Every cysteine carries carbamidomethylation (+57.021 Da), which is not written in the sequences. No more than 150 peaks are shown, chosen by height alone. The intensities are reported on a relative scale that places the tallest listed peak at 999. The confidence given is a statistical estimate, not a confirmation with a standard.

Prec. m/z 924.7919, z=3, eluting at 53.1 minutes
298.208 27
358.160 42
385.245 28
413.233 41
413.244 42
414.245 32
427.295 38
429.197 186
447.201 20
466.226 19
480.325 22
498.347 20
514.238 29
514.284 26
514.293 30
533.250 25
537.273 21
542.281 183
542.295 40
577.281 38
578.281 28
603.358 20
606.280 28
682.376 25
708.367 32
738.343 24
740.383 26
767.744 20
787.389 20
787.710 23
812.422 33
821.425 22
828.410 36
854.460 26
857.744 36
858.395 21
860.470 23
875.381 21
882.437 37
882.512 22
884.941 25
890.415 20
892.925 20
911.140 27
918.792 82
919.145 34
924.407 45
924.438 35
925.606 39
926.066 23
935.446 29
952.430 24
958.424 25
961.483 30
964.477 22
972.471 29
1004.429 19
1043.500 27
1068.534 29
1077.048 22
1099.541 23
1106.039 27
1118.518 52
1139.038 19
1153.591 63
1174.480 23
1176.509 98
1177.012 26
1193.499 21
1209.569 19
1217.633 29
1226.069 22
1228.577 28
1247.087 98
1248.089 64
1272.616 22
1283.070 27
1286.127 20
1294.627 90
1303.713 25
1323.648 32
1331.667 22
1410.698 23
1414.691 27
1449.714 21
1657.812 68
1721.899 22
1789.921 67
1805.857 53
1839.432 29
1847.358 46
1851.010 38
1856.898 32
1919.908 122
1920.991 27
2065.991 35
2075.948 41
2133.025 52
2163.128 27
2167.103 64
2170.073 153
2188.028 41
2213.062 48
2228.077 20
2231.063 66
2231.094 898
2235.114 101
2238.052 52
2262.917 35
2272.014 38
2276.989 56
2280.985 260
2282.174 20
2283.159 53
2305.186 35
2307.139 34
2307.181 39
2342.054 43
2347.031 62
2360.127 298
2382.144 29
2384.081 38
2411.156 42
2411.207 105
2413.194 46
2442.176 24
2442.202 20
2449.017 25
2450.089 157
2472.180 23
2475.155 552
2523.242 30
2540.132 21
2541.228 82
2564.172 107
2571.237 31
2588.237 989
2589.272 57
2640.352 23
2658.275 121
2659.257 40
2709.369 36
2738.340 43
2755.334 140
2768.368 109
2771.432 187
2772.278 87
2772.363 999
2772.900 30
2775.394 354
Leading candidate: LAIDEPTLNM[+15.9949]TFSINNSPFFGKDGK
Confidence: 0.90
Mods: oxidation on M10
Chemical formula: C124H190N30O40S
Calculated monoisotopic mass: 2771.3476 Da
Precursor error: +2.2 ppm
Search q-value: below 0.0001
Source protein: Large ribosomal subunit assembly factor BipA (typA, A0A3M7TIZ1)
Residues: 297-321
Stretches of unproven order: L1-A2, P6-T7, M10-F12, I14-K25
Fragment annotation:
- 2772.36: p
- 2588.24: y23
- 2231.09: y20
- 2475.16: y22
- 2360.13: y21
- 429.20: AIDE internal
- 542.28: b5
- 1919.91: y17
- 1294.63: y23^2
- 918.79: p-H2O^3
- 1805.86: y16
- 2213.06: y20-H2O
- 413.24: b4
- 2411.16: y22-CH4SO
- 358.16: IDE internal
- 1323.65: y12
- 2571.24: y23-NH3
- 385.25: a4
- 298.21: b3
- 740.38: b7
- 1410.70: y13
- 964.48: y9-H2O
- 1449.71: b13
- 1286.13: y23-NH3^2

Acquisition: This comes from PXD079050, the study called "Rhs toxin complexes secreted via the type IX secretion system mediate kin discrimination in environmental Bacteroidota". Origin (species): Chryseobacterium nematophagum. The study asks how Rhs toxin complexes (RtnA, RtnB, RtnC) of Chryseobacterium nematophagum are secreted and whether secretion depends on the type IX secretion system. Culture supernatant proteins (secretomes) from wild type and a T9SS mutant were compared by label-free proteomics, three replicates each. Enzyme: trypsin. The mass spectrometer was timsTOF HT.